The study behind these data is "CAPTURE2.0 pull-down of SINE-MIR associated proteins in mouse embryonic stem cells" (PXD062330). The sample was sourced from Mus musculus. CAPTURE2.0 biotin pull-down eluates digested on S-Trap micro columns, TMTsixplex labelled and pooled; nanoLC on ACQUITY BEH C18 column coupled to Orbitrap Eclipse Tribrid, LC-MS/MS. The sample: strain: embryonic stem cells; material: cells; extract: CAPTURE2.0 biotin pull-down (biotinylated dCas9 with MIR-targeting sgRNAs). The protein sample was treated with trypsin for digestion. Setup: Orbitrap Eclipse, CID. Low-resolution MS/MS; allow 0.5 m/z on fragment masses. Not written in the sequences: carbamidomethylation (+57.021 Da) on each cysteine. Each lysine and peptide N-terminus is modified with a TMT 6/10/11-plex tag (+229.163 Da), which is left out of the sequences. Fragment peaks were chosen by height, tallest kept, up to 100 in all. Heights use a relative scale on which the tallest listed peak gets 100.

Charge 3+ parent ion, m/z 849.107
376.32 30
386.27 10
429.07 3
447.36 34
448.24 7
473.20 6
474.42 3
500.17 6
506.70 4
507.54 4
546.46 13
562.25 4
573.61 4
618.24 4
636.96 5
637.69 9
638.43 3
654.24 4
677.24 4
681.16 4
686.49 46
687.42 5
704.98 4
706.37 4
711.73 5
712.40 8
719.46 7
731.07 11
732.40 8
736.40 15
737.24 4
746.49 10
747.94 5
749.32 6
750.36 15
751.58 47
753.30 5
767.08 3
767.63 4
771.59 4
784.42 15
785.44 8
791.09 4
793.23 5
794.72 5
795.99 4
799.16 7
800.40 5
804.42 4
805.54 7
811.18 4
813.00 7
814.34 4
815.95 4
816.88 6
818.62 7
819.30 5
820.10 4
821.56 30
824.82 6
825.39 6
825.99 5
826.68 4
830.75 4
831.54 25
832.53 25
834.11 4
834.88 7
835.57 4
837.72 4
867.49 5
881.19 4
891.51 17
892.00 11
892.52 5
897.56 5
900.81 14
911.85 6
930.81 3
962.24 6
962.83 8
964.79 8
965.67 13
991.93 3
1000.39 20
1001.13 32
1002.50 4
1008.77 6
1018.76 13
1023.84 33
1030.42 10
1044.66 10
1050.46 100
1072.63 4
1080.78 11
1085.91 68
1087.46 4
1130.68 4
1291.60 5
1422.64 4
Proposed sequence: QSSESDIESVMYTIEAVAK, probability 0.99
Mods: only the fixed ones
Theoretical neutral mass: 2544.3035 Da
Matched intensity: 33%
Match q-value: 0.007
Observed mass: 2544.299 Da
Residues the ladder does not order: Q1-V10, Y12-I14
Fragment matches: {"376.32": "y1", "447.36": "y2", "448.24": "y2 iso1", "546.46": "y3", "746.49": "y5", "784.42": "b12-H2O++", "891.51": "b14-H2O++", "900.81": "b14++", "964.79": "b15++", "1000.39": "b16++", "1050.46": "b17++", "1085.91": "b18++", "1291.60": "b10", "1422.64": "b11"}